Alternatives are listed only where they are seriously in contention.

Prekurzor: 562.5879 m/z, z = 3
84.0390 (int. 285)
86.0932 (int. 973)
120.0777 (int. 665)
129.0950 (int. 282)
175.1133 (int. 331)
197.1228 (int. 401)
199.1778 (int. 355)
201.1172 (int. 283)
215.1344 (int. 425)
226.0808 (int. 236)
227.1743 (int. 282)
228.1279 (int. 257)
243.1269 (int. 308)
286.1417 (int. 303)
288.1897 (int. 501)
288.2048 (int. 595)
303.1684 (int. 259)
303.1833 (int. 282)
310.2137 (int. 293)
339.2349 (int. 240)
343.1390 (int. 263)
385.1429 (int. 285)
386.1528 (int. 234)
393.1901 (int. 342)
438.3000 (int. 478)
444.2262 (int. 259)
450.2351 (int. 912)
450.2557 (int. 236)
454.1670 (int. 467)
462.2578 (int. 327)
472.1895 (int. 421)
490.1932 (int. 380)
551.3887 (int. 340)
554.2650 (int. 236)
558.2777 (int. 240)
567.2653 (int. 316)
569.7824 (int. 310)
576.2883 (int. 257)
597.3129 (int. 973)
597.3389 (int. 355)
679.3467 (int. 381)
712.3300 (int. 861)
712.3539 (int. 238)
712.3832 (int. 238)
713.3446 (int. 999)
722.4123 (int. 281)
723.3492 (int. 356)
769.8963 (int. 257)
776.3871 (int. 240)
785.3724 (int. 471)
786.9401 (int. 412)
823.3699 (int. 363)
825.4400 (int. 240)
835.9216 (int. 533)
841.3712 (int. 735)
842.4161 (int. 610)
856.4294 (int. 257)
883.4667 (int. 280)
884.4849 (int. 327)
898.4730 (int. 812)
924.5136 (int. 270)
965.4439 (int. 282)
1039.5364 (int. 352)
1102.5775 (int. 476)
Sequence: ELC(+57.02)SLNQEDFFQR
Match probability: 0.90
Modified residues: carbamidomethylation on C3 | Calculated mass: 1684.7515 Da | Precursor error: -5.7 ppm | Cleavages seen: 6 of 12 | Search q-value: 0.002 | Protein's organism: Homo sapiens | Observed mass: 1684.742 Da | Residues the ladder does not order: E1-S4, L5-Q7, Q12-R13
Fragment matches:
ion	m/z
Imm-L/I	86.0932
Imm-F	120.0777
a2	215.1344
y2	303.1833
y3	450.2351
b4-H2O	472.1895
b4	490.1932
y4	597.3129
y5	712.3300
y6-H2O	823.3699
y6	841.3712

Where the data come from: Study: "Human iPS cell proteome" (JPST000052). Derived from Homo sapiens. Conditions of this sample: strain: 201B7 (induced pluripotent stem cell line); material: cells. Protease: trypsin. Note that the instrument was TripleTOF 5600.